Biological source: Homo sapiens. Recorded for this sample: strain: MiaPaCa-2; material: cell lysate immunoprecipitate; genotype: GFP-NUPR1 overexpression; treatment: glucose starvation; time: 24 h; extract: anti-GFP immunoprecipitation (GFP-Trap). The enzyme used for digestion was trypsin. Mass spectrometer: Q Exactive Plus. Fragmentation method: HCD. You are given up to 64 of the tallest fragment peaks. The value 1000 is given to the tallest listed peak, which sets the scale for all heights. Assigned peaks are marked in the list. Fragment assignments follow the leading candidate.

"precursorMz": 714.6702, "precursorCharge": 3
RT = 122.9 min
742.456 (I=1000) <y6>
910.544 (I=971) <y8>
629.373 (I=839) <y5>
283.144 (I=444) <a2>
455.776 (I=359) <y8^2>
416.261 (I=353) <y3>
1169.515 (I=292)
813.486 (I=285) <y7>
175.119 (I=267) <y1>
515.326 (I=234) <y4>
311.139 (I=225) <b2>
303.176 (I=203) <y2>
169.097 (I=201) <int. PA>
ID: YFSSENMDGSNPALNVLQR (prob. 99%)
Modifications: none
Elemental formula: C91H140N26O32S
Mass error: +1.9 ppm
Explained intensity: 95%
Cleavages seen: 9 of 18
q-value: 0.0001
Observed mass: 2140.989 Da
Residues whose order the peaks leave open: Y1-F2, S3-N11